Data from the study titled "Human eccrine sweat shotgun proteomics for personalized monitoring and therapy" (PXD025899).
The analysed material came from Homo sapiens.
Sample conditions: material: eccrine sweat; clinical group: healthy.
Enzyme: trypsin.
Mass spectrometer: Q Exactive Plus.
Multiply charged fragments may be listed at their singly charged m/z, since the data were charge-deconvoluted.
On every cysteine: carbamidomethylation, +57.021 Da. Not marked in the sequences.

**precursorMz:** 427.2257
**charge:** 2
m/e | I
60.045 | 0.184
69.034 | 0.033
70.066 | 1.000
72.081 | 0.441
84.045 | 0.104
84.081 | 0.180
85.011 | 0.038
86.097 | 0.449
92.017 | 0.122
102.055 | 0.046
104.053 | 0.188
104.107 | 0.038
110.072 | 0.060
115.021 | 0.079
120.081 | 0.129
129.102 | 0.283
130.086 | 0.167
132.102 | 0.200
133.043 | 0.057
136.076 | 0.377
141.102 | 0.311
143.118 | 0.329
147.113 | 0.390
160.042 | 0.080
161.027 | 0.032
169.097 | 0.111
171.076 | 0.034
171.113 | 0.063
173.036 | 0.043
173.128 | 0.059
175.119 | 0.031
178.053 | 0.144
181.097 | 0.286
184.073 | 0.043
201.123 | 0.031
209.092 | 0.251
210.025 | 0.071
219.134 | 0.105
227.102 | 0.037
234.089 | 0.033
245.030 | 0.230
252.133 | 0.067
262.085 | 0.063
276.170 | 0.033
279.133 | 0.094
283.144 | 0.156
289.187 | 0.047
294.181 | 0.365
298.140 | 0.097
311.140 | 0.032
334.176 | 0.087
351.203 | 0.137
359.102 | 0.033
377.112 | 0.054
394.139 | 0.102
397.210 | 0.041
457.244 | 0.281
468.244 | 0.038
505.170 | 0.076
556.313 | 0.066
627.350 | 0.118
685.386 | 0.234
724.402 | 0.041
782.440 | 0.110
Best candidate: EPAVYFK
Certainty: secure
Not ruled out: none
Modifications: none | Chemical formula: C42H60N8O11 | Explained intensity: 60% | Backbone bonds with an ion: 6 of 6 | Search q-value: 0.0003 | Protein match: Calreticulin (CALR, P27797) | Location: 18-24 | Precursor neutral mass: 852.437 Da | Termini: one end was not made by the enzyme | Order not fixed by the main ion series: none
Peak assignments:
* 70.066 = immonium P
* 72.081 = immonium V
* 147.113 = y1
* 136.076 = immonium Y
* 294.181 = y2
* 143.118 = int AV-CO
* 141.102 = int PA-CO
* 129.102 = y1-H2O
* 457.244 = y3
* 209.092 = b2-H2O
* 84.081 = immonium K-NH3
* 130.086 = y1-NH3
* 283.144 = int YF-CO
* 120.081 = immonium F
* 627.350 = y5
* 169.097 = int PA
* 84.045 = immonium E-H2O
* 298.140 = b3
* 334.176 = int AVY
* 556.313 = y4
* 171.113 = int AV
* 102.055 = a1
* 397.210 = b4
* 724.402 = y6
* 227.102 = b2
* 276.170 = y2-H2O
* 311.140 = int YF